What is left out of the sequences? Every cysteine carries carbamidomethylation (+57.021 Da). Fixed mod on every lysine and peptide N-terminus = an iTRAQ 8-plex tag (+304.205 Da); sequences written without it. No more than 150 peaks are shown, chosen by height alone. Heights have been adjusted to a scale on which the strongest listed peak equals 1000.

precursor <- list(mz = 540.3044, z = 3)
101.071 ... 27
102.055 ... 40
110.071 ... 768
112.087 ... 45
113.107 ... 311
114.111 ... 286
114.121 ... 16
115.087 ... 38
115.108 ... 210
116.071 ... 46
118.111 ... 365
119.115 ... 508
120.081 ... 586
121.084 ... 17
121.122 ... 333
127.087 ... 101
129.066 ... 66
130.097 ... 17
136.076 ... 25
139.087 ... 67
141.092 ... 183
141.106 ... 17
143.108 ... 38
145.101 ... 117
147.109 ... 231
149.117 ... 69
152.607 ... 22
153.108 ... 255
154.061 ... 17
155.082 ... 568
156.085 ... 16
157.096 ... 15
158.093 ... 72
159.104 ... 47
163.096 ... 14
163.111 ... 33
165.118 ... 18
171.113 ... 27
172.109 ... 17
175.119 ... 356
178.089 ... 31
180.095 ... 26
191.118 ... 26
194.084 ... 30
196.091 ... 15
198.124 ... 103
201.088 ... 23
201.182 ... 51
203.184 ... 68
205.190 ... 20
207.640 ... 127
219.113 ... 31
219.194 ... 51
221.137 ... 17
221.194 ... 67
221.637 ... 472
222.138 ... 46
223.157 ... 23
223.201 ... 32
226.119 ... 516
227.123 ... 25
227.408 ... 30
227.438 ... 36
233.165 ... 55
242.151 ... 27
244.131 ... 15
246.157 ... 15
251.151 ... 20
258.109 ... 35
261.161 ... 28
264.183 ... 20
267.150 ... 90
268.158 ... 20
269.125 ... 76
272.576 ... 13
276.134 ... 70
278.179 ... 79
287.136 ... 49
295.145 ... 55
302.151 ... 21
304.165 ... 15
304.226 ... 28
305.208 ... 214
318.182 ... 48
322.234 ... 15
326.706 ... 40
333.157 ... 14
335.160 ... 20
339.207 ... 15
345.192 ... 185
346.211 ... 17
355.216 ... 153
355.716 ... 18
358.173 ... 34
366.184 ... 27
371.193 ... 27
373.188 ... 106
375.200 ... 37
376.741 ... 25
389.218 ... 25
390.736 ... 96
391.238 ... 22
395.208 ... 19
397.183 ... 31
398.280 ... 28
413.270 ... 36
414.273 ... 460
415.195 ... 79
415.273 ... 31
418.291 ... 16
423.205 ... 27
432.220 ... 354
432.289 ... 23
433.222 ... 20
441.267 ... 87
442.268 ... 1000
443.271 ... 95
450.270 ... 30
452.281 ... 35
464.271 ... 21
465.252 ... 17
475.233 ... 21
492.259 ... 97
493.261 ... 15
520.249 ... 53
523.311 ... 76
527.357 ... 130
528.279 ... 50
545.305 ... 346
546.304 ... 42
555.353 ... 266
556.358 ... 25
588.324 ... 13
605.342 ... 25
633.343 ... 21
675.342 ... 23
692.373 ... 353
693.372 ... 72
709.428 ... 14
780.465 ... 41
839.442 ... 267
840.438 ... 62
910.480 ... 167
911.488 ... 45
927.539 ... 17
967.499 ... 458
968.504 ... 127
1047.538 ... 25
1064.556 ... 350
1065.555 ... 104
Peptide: HLPGAFFLGAER 99%
Modifications: only the fixed ones
Formula: C69[13C]7H115N20[15N]O18
Explained intensity: 75%
Backbone bonds with an ion: 11 of 11
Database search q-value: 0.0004
Observed mass: 1617.891 Da
Ions assigned:
175.119 y1+
304.165 y2+
375.200 y3+
432.220 y4+
545.305 y5+
692.373 y6+
839.442 y7+
910.480 y8+
967.499 y9+
1064.556 y10+
442.268 b1+
221.637 b1++
555.353 b2+
278.179 b2++
326.706 b3++
709.428 b4+
355.216 b4++
780.465 b5+
390.736 b5++
927.539 b6+
464.271 b6++
158.093 y1-NH3+
287.136 y2-NH3+
358.173 y3-NH3+
415.195 y4-NH3+
528.279 y5-NH3+
675.342 y6-NH3+
1047.538 y10-NH3+
346.211 b4-H2O++
414.273 a1+
527.357 a2+
101.071 int(GA-CO)
127.087 int(PG-CO)
129.066 int(GA)
155.082 int(PG)
171.113 int(LG)
191.118 int(AF-CO)
201.088 int(AE)
219.113 int(AF)
226.119 int(PGA)
233.165 int(FL-CO)
242.151 int(LGA)
258.109 int(GAE)
261.161 int(FL)
267.150 int(FF-CO)
276.134 int(GAF)
295.145 int(FF)
318.182 int(FLG)
366.184 int(AFF)
371.193 int(LGAE)
373.188 int(PGAF)
389.218 int(FLGA)
423.205 int(GAFF)
465.252 int(FFLG)
633.343 int(PGAFFL)
102.055 imm E
110.071 imm H
112.087 imm R-NH3
113.107 reporter
114.111 reporter
114.121 reporter
115.108 reporter
118.111 reporter
119.115 reporter
121.122 reporter
156.085 int(PG) isotope
222.138 b1++ isotope
227.123 int(PGA) isotope
355.716 b4++ isotope
391.238 b5++ isotope
415.273 a1+ isotope
433.222 y4+ isotope
443.271 b1+ isotope
546.304 y5+ isotope
556.358 b2+ isotope
693.372 y6+ isotope
840.438 y7+ isotope
911.488 y8+ isotope
968.504 y9+ isotope
1065.555 y10+ isotope

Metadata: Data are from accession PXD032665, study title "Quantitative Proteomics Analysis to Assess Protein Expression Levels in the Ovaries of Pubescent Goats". organism=Capra hircus. Conditions of this sample: strain: Anhui white goat; material: ovary; itraq mix: prepubertal and pubertal ovaries. The proteins were cleaved with trypsin. Spectra were acquired on Q Exactive HF.